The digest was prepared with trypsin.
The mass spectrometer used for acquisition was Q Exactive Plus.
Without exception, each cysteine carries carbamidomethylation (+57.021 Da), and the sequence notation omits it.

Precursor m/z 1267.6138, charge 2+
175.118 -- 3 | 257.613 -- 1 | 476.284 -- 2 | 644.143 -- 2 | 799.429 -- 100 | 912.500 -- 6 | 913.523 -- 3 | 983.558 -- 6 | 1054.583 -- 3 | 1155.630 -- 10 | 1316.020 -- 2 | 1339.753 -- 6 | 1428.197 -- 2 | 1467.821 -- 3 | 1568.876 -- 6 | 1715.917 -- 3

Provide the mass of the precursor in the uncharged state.
2533.213 Da, found by subtracting 1.00728 from the m/z and multiplying the difference by 2.

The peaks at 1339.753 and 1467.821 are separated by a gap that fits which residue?
The gap is 128.068, which matches glutamine (Q), residue mass 128.059.

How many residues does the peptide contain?
A total of 23 residues.

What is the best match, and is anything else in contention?
VNCSDNEFTQALTAAIPPESLTR (prob. 0.99)

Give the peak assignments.
175.12 is y1 | 476.28 is y4 | 799.43 is y7 | 912.50 is y8 | 983.56 is y9 | 1054.58 is y10 | 1155.63 is y11 | 1339.75 is y13 | 1467.82 is y14 | 1568.88 is y15 | 1715.92 is y16

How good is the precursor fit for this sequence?
Referenced to the computed m/z of 1267.6132, the error is +0.5 ppm.

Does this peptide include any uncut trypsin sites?
Count: 0.

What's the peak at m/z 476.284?
The peak at m/z 476.284 comes from y4, that is, the last 4 residues (SLTR), charge 1+.

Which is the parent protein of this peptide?
MICOS complex subunit Mic60 (Immt, Q8CAQ8), residues 600 to 622.